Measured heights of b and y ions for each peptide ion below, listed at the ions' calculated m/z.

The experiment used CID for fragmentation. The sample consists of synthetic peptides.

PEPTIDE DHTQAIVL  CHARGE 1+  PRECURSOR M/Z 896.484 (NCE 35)
354.141 : 1% "b3"
482.199 : 4% "b4"
553.237 : 24% "b5"
644.398 : 1% "y6"
666.321 : 82% "b6"
765.389 : 100% "b7"
781.457 : 3% "y7"

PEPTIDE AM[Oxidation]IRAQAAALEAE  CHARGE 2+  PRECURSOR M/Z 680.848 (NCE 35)
219.098 : 5% "y2"
332.164 : 2% "b3"
348.140 : 5% "y3"
415.221 : 2% "b8++"
450.740 : 12% "b9++"
461.224 : 9% "y4"
488.265 : 2% "b4"
507.282 : 24% "b10++"
515.270 : 14% "y10++"
532.261 : 8% "y5"
559.302 : 4% "b5"
571.803 : 100% "b11++"
603.298 : 5% "y6"
607.322 : 65% "b12++"
645.330 : 4% "y12++"
687.361 : 4% "b6"
758.398 : 9% "b7"
802.394 : 2% "y8"
829.435 : 20% "b8"
873.431 : 2% "y9"
900.472 : 32% "b9"
1013.556 : 30% "b10"
1029.532 : 8% "y10"
1142.599 : 24% "b11"
1213.636 : 12% "b12"

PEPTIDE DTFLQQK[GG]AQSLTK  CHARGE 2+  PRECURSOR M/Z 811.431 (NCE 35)
248.160 : 11% "y2"
361.245 : 13% "y3"
364.150 : 29% "b3"
445.259 : 1% "y7++"
448.277 : 62% "y4"
477.234 : 28% "b4"
509.288 : 2% "y8++"
573.317 : 12% "y9++"
576.335 : 42% "y5"
587.796 : 7% "b9++"
605.293 : 16% "b5"
629.859 : 65% "y10++"
631.312 : 1% "b10++"
647.372 : 100% "y6"
687.854 : 2% "b11++"
703.394 : 68% "y11++"
733.352 : 21% "b6"
738.378 : 9% "b12++"
889.510 : 80% "y7"
975.489 : 24% "b7"
1017.569 : 99% "y8"
1046.526 : 21% "b8"
1145.627 : 82% "y9"
1174.585 : 29% "b9"
1258.711 : 18% "y10"
1261.617 : 9% "b10"
1374.701 : 18% "b11"
1405.780 : 2% "y11"
1475.749 : 13% "b12"

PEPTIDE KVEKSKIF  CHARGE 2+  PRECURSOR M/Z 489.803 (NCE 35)
166.086 : 5% "y1"
228.171 : 5% "b2"
279.170 : 11% "y2"
350.721 : 5% "b6++"
357.213 : 5% "b3"
407.265 : 100% "y3"
425.755 : 8% "y7++"
572.340 : 3% "b5"
622.392 : 8% "y5"
700.435 : 19% "b6"
751.435 : 24% "y6"
813.519 : 8% "b7"
850.503 : 22% "y7"

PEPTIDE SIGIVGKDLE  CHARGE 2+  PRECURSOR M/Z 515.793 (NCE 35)
148.060 : 4% "y1"
201.123 : 19% "b2"
258.145 : 17% "b3"
261.145 : 3% "y2"
371.229 : 41% "b4"
376.171 : 2% "y3"
385.724 : 5% "b8++"
387.224 : 2% "y7++"
415.735 : 6% "y8++"
442.266 : 21% "b9++"
470.297 : 33% "b5"
472.277 : 3% "y9++"
504.266 : 5% "y4"
561.288 : 66% "y5"
655.414 : 3% "b7"
660.356 : 100% "y6"
770.441 : 8% "b8"
773.440 : 4% "y7"
830.462 : 71% "y8"
883.525 : 44% "b9"

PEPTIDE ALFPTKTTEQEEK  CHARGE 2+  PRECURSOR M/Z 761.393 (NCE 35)
276.155 : 10% "y2"
332.197 : 5% "b3"
405.198 : 3% "y3"
429.250 : 2% "b4"
496.748 : 3% "y8++"
530.297 : 2% "b5"
533.257 : 9% "y4"
547.272 : 4% "y9++"
559.298 : 2% "b10++"
595.799 : 100% "y10++"
623.819 : 2% "b11++"
658.392 : 4% "b6"
662.299 : 4% "y5"
669.333 : 82% "y11++"
688.341 : 2% "b12++"
725.875 : 10% "y12++"
860.488 : 1% "b8"
864.395 : 29% "y7"
989.530 : 7% "b9"
992.490 : 10% "y8"
1093.537 : 9% "y9"
1117.589 : 2% "b10"
1190.590 : 54% "y10"
1246.631 : 9% "b11"
1337.658 : 5% "y11"
1375.674 : 6% "b12"

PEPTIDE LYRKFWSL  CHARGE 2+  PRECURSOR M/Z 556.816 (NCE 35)
219.134 : 11% "y2"
277.155 : 3% "b2"
354.713 : 2% "b5++"
405.213 : 6% "y3"
418.742 : 5% "y6++"
433.256 : 12% "b3"
447.753 : 41% "b6++"
491.269 : 43% "b7++"
500.274 : 100% "y7++"
561.351 : 11% "b4"
680.377 : 11% "y5"
708.419 : 28% "b5"
836.478 : 9% "y6"
894.498 : 28% "b6"
981.531 : 2% "b7"
999.541 : 4% "y7"

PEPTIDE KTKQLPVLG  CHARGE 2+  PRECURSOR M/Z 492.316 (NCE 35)
189.123 : 15% "y2"
230.150 : 3% "b2"
348.724 : 2% "b6++"
358.245 : 5% "b3"
385.245 : 25% "y4"
398.258 : 40% "b7++"
428.269 : 3% "y8++"
454.800 : 100% "b8++"
486.303 : 3% "b4"
498.329 : 3% "y5"
599.388 : 27% "b5"
626.387 : 3% "y6"
696.440 : 5% "b6"
754.482 : 5% "y7"
795.509 : 34% "b7"
855.530 : 16% "y8"

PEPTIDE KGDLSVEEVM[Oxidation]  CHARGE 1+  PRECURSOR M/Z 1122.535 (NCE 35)
414.235 : 1% "b4"
501.267 : 2% "b5"
523.207 : 1% "y4"
600.335 : 10% "b6"
622.275 : 1% "y5"
709.307 : 2% "y6"
729.378 : 16% "b7"
822.391 : 6% "y7"
858.420 : 28% "b8"
937.418 : 1% "y8"
957.489 : 100% "b9"
994.440 : 4% "y9"

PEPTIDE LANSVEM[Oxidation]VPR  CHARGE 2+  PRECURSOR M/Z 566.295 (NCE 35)
175.119 : 3% "y1"
185.128 : 4% "b2"
272.172 : 28% "y2"
299.171 : 7% "b3"
371.240 : 8% "y3"
373.697 : 1% "y6++"
386.203 : 7% "b4"
417.213 : 4% "y7++"
474.234 : 57% "y8++"
485.272 : 21% "b5"
509.753 : 10% "y9++"
518.276 : 14% "y4"
614.314 : 5% "b6"
647.318 : 100% "y5"
746.387 : 27% "y6"
761.350 : 3% "b7"
833.419 : 21% "y7"
860.418 : 13% "b8"
947.461 : 15% "y8"
957.471 : 2% "b9"
1018.499 : 2% "y9"

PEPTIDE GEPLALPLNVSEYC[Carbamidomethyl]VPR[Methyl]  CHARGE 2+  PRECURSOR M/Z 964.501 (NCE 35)
286.187 : 2% "y2"
385.256 : 2% "y3"
397.208 : 2% "b4"
468.245 : 11% "b5"
545.286 : 3% "y4"
581.329 : 35% "b6"
625.814 : 1% "y10++"
674.340 : 5% "y11++"
678.382 : 1% "b7"
708.350 : 5% "y5"
730.882 : 10% "y12++"
766.401 : 2% "y13++"
791.466 : 2% "b8"
837.392 : 4% "y6"
871.469 : 47% "y15++"
905.509 : 3% "b9"
924.424 : 16% "y7"
1004.578 : 7% "b10"
1023.493 : 3% "y8"
1091.609 : 2% "b11"
1137.536 : 4% "y9"
1220.652 : 2% "b12"
1250.620 : 2% "y10"
1347.673 : 100% "y11"
1383.715 : 2% "b13"
1460.757 : 12% "y12"
1531.794 : 4% "y13"
1543.746 : 1% "b14"
1642.815 : 4% "b15"
1644.878 : 2% "y14"

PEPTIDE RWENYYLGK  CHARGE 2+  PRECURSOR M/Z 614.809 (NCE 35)
204.134 : 25% "y2"
317.218 : 24% "y3"
343.188 : 2% "b2"
456.704 : 1% "b6++"
472.230 : 11% "b3"
480.282 : 12% "y4"
541.756 : 2% "b8++"
586.273 : 12% "b4"
643.345 : 4% "y5"
749.337 : 44% "b5"
757.388 : 10% "y6"
886.430 : 2% "y7"
912.400 : 74% "b6"
1025.484 : 100% "b7"
1072.510 : 8% "y8"
1082.505 : 41% "b8"